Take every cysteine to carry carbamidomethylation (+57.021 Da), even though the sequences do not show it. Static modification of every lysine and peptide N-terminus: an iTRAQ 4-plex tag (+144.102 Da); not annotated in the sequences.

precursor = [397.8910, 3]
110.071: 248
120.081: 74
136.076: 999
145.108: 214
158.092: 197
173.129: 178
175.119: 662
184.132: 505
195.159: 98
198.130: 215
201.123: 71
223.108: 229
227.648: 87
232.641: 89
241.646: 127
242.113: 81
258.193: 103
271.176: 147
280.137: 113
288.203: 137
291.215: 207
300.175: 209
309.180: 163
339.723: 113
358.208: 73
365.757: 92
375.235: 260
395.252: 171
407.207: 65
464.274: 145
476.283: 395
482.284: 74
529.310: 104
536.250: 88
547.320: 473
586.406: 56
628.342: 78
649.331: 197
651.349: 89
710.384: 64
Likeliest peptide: LHSYATSIR (99%)
Mods: only the fixed ones
Elemental formula: C50[13C]3H86N15[15N]O15
Calculated mass: 1190.6530 Da
Precursor mass error: -1.5 ppm
Share of listed intensity explained: 67%
Source protein: Isocitrate dehydrogenase [NAD] subunit gamma 1, mitochondrial (Idh3g, P70404)
Protein positions: 341-349
Order not fixed by the main ion series: none
Peak annotations:
- imm Y, 136.076
- y1, 175.119
- y5, 547.320
- y4, 476.283
- y3, 375.235
- imm H, 110.071
- b2++, 198.130
- cleaved tag, 145.108
- y1-NH3, 158.092
- internal SI-CO, 173.129
- b2, 395.252
- y2-NH3, 271.176
- b3-H2O, 464.274
- y2, 288.203
- b3++, 241.646
- y5-H2O, 529.310
- b1, 258.193
- b3-H2O++, 232.641
- b3, 482.284
- y3-NH3, 358.208
- internal SI, 201.123
- y6, 710.384

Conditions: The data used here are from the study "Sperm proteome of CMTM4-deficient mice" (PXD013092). Species of origin: Mus musculus. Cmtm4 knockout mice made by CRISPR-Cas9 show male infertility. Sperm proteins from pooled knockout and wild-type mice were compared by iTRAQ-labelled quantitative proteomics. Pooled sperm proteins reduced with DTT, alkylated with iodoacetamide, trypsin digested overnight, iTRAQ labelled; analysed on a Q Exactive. Proteolysis was carried out with trypsin. MS instrument: Q Exactive.